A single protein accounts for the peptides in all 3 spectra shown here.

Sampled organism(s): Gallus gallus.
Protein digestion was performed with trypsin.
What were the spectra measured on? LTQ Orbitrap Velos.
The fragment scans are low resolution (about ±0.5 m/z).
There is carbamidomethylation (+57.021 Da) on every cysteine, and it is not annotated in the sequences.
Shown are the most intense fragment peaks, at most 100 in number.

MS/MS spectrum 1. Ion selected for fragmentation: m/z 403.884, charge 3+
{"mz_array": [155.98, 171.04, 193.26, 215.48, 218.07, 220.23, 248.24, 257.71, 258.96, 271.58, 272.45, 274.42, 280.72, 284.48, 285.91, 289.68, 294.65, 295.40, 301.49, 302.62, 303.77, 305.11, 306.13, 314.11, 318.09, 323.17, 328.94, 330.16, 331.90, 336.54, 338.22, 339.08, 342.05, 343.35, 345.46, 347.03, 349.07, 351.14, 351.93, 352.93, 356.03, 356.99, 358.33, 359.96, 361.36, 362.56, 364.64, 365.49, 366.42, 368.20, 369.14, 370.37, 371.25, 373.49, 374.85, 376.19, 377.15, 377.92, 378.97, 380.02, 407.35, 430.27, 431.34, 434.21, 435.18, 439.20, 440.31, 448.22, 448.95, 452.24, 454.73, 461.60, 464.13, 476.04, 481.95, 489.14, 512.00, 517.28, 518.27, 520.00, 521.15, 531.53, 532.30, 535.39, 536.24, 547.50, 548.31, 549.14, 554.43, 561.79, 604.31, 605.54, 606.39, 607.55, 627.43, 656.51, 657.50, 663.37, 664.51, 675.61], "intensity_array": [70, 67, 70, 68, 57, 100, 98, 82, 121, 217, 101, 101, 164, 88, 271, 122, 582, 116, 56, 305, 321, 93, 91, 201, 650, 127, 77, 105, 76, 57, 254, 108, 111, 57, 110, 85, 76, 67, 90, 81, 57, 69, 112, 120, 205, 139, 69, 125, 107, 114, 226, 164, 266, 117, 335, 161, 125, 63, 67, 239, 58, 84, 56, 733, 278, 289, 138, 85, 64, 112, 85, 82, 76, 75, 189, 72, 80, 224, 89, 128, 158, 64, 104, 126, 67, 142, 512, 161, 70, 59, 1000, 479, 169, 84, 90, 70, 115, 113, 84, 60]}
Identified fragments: 604.31 -> y5; 434.21 -> y3; 303.77 -> b6²⁺; 302.62 -> y5²⁺; 435.18 -> y3 isotope; 338.22 -> y6²⁺; 481.95 -> b9²⁺; 663.37 -> b7; 532.30 -> b10²⁺; 248.24 -> y2; 448.22 -> b4
Likeliest peptide: RFGSSAGLWTK - firm, 99%

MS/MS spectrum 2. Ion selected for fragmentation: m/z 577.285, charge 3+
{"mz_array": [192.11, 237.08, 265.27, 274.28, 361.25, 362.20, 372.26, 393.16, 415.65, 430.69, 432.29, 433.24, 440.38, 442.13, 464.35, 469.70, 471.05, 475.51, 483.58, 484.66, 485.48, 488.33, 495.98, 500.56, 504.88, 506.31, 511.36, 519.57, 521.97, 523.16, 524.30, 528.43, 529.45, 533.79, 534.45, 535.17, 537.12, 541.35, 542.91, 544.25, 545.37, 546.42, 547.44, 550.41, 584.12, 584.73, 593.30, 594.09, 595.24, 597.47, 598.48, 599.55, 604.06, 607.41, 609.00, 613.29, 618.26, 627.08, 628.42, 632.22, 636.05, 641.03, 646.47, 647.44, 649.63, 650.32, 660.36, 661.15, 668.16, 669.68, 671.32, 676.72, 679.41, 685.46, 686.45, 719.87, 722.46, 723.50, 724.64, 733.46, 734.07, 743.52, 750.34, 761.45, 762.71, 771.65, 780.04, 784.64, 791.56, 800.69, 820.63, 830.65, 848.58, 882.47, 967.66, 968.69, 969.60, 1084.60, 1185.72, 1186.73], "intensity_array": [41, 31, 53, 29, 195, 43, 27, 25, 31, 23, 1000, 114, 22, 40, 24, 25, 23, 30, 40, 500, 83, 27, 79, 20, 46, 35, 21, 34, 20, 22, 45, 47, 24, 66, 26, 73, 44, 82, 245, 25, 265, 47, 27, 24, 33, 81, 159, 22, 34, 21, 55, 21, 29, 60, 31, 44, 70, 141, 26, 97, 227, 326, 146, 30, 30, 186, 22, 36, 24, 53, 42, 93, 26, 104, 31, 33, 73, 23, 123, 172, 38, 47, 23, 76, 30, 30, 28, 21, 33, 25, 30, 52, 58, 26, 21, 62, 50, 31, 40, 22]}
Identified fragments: 432.29 -> y4; 641.03 -> b11-H2O²⁺; 545.37 -> y5; 542.91 -> b9²⁺; 361.25 -> y3; 733.46 -> y13²⁺; 593.30 -> b10²⁺; 646.47 -> y6; 724.64 -> y13-H2O²⁺; 433.24 -> y4 isotope; 685.46 -> b12²⁺; 584.73 -> b10-NH3²⁺ or b10-H2O²⁺; 761.45 -> y7; 722.46 -> b6; 607.41 -> b5; 546.42 -> y5 isotope; 362.20 -> y3 isotope; 506.31 -> b4; 647.44 -> y6 isotope; 274.28 -> y2; 488.33 -> b4-H2O; 628.42 -> y6-H2O; 882.47 -> b7; 393.16 -> b3; 723.50 -> b6 isotope
Likeliest peptide: YTKLTDCSDTIASVR - firm, 99%

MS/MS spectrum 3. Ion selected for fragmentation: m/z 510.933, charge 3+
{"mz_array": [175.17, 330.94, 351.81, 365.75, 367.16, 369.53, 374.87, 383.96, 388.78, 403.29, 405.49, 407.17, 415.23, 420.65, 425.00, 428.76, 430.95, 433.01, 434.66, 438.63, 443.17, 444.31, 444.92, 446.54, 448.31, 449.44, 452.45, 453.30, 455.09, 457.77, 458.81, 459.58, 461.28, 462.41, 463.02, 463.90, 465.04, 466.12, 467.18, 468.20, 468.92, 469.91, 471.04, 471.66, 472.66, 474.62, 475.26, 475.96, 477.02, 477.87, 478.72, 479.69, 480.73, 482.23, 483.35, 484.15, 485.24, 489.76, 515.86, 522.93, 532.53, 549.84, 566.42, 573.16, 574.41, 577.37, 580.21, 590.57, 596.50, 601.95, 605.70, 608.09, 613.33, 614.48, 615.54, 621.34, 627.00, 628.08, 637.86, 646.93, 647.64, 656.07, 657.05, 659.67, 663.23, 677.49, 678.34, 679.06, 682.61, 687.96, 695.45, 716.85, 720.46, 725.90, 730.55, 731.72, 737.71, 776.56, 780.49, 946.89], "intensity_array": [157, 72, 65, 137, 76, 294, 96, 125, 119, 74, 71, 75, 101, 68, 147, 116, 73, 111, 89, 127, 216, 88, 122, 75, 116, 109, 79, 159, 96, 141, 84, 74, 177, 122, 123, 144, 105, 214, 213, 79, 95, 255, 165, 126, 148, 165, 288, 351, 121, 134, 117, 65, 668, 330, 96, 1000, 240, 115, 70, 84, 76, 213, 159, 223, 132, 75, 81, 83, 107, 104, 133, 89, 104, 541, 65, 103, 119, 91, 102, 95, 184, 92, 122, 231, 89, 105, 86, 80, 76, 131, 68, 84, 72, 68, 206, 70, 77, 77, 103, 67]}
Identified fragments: 614.48 -> y10²⁺; 475.96 -> y8²⁺; 369.53 -> y6²⁺; 549.84 -> y9²⁺; 175.17 -> y1; 415.23 -> b3-H2O or y3-NH3; 580.21 -> b4; 679.06 -> b11²⁺
Likeliest peptide: M[+15.9949]REFTLFSATRR - firm, 98%

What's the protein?
Olfactomedin-like protein 3 (OLFML3, Q25C36).

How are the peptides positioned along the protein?
YTKLTDCSDTIASVR (127-141), RFGSSAGLWTK (148-158), MREFTLFSATRR (184-195).

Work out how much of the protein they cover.
10% coverage, from 38 of 392 residues.